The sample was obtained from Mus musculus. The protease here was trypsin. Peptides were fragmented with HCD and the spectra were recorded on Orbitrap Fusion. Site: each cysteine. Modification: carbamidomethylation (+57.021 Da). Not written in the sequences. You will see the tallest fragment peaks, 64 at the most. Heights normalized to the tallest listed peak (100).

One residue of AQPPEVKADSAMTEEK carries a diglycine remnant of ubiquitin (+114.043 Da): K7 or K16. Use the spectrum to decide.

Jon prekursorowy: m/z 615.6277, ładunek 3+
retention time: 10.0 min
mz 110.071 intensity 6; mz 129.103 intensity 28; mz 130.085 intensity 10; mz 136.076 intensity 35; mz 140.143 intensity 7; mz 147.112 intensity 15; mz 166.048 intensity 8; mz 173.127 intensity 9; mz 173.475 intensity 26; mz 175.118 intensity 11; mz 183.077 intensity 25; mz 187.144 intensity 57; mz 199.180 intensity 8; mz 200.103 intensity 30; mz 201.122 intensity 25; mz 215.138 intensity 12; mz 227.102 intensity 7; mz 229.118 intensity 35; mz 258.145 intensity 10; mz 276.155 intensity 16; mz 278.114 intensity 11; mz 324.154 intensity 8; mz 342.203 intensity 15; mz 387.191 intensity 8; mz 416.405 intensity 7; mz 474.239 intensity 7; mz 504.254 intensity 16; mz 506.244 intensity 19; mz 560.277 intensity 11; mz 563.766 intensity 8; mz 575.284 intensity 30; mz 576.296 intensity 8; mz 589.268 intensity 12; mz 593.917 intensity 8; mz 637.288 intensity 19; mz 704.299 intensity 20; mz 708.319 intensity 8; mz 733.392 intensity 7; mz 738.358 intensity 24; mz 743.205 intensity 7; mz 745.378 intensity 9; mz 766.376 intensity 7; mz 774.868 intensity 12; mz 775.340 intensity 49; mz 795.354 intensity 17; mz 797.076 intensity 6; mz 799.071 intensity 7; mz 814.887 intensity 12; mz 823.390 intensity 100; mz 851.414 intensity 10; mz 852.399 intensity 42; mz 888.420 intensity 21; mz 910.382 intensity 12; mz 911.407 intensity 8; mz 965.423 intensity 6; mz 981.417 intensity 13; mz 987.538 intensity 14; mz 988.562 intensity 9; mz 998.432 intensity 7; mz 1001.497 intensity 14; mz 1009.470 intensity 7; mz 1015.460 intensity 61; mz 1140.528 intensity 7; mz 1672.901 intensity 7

Ion(s) y4 at 506.244, y5 at 637.288 and y7 at 795.354: match for K7, no match for K16. The site is K7, and the peptide is written AQPPEVK(+114.04)ADSAMTEEK.

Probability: 99%
Identified fragments: y1-H2O at 129.103 | y1-NH3 at 130.085 | y1 at 147.112 | b2-NH3 at 183.077 | b2 at 200.103 | y2-H2O at 258.145 | y2 at 276.155 | int. PPE at 324.154 | y3-H2O at 387.191 | y4 at 506.244 | b10-H2O++ at 560.277 | y5 at 637.288 | y6 at 708.319 | y13++ at 774.868 | y7 at 795.354 | y14++ at 823.390 | y8 at 910.382 | y9 at 981.417